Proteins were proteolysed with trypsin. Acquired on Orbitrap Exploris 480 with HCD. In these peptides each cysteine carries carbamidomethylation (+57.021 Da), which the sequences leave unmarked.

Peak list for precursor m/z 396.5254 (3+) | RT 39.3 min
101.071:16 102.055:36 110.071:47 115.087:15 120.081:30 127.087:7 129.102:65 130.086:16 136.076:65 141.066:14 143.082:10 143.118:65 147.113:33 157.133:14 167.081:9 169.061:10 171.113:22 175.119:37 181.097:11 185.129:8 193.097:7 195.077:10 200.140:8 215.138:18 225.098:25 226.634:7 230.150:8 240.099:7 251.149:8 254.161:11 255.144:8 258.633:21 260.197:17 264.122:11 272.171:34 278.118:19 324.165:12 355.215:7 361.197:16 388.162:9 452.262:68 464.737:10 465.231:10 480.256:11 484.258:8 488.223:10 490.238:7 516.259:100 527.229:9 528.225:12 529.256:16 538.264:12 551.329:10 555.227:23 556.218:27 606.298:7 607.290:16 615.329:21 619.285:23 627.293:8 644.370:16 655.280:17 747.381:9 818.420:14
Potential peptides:
* QGYSHVPM(ox)PR, probability 0.90
Cleavages seen: 4 of 9 | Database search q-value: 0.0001 | Neutral mass: 1186.554 Da
Marked peaks: 175.119 y1+; 272.171 y2+; 516.259 y4+; 258.633 y4++; 615.329 y5+; 254.161 y2-H2O+; 255.144 y2-NH3+; 452.262 y4-CH4SO+; 226.634 y4-CH4SO++; 551.329 y5-CH4SO+; 169.061 b2-NH3+; 555.227 b5-H2O+; 556.218 b5-NH3+; 278.118 b5-H2O++; 655.280 b6-NH3+; 101.071 a1+; 324.165 SHV internal; 388.162 YSH internal; 110.071 imm(H); 136.076 imm(Y)
Probable co-eluting peptide: IEQAKEEWR/3 at m/z 396.87, with 361.197 y2+; 490.238 y3+; 619.285 y4+; 747.381 y5+; 818.420 y6+